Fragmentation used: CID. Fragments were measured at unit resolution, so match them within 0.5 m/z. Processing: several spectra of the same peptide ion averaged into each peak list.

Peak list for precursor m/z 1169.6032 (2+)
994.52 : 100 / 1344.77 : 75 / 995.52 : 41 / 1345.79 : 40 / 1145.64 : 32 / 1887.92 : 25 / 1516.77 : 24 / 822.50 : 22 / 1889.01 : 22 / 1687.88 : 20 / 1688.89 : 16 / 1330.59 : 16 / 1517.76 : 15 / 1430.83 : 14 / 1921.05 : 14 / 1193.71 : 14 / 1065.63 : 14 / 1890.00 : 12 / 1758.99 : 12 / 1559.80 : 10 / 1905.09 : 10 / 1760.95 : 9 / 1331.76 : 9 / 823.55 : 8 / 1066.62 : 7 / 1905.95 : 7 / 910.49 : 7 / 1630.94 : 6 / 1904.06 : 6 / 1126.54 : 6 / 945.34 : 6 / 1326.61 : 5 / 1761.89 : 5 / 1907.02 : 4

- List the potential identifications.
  {"(itraq8)-IC(cam)MLGDAQHVEEAEK(itraq8)": 0.99}

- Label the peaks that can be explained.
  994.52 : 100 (b(6)) / 1344.77 : 75 (y(9)) / 995.52 : 41 (b(6) iso1) / 1345.79 : 40 (y(9) iso1) / 1145.64 : 32 (y(7)) / 1887.92 : 25 (b(14)) / 1516.77 : 24 (y(11)) / 822.50 : 22 (b(4)) / 1889.01 : 22 (b(14) iso1) / 1687.88 : 20 (b(12)) / 1688.89 : 16 (b(12) iso1) / 1330.59 : 16 (b(9)) / 1517.76 : 15 (y(11) iso1) / 1430.83 : 14 (unassigned) / 1921.05 : 14 (y(14)) / 1193.71 : 14 (b(8)) / 1065.63 : 14 (b(7)) / 1890.00 : 12 (unassigned) / 1758.99 : 12 (b(13)) / 1559.80 : 10 (unassigned) / 1905.09 : 10 (unassigned) / 1760.95 : 9 (y(13)) / 1331.76 : 9 (b(9) iso1) / 823.55 : 8 (b(4) iso1) / 1066.62 : 7 (b(7) iso1) / 1905.95 : 7 (unassigned) / 910.49 : 7 (unassigned) / 1630.94 : 6 (unassigned) / 1904.06 : 6 (y(14)-17) / 1126.54 : 6 (unassigned) / 945.34 : 6 (unassigned) / 1326.61 : 5 (y(9)-18) / 1761.89 : 5 (y(13) iso1) / 1907.02 : 4 (unassigned)

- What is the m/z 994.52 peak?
  m/z: 994.52 | Ion: b(6) | Description: the first 6 residues (ICMLGD), charge 1+